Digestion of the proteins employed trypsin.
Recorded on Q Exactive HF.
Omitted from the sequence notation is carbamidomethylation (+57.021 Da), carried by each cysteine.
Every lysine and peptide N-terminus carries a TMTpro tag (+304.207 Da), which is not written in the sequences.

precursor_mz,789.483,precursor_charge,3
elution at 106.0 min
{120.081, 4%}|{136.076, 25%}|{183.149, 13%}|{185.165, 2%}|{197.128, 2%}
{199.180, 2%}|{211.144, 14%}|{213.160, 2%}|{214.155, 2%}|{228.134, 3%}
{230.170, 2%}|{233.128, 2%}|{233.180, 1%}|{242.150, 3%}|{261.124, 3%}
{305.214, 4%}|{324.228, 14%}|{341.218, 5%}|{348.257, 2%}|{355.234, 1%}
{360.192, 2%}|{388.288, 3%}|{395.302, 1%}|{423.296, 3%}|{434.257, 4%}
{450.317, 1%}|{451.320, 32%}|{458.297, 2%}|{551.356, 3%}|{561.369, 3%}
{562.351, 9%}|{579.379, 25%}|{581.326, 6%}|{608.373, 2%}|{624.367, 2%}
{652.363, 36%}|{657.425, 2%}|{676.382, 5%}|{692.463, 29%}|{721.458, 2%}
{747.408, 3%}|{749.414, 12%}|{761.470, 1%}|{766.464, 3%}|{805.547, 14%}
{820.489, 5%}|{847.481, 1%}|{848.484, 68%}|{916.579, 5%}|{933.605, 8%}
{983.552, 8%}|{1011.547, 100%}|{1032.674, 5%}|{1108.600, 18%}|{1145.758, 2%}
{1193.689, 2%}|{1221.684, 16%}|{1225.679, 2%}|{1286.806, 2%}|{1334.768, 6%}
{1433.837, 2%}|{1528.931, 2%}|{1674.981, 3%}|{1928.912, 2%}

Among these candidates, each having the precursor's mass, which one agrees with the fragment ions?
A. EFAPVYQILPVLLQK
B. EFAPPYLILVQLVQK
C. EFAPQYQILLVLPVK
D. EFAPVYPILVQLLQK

Select D (EFAPVYPILVQLLQK). Matched b and y ion counts: 11 for A, 6 for B, 6 for C and 18 for D.

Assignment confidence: firm, 99%
Assigned peaks: {"120.081": "immonium F", "136.076": "immonium Y", "183.149": "internal-PI-CO", "185.165": "internal-LV-CO", "197.128": "internal-PV", "211.144": "internal-PI", "213.160": "internal-LV", "214.155": "internal-QL-CO", "228.134": "internal-VQ", "233.128": "internal-YP-CO", "242.150": "internal-QL", "261.124": "internal-YP", "305.214": "tag ion", "324.228": "internal-PIL", "341.218": "internal-LVQ", "355.234": "internal-QLL", "360.192": "internal-PVY", "423.296": "internal-PILV", "434.257": "b1", "451.320": "y1", "551.356": "internal-PILVQ", "561.369": "y2-H2O", "562.351": "y2-NH3", "579.379": "y2", "581.326": "b2", "624.367": "a3", "652.363": "b3", "692.463": "y3", "749.414": "b4", "805.547": "y4", "820.489": "a5", "848.484": "b5", "916.579": "y5-NH3", "933.605": "y5", "983.552": "a6", "1011.547": "b6", "1032.674": "y6", "1108.600": "b7", "1145.758": "y7", "1193.689": "a8", "1221.684": "b8", "1334.768": "b9", "1433.837": "b10", "1674.981": "b12"}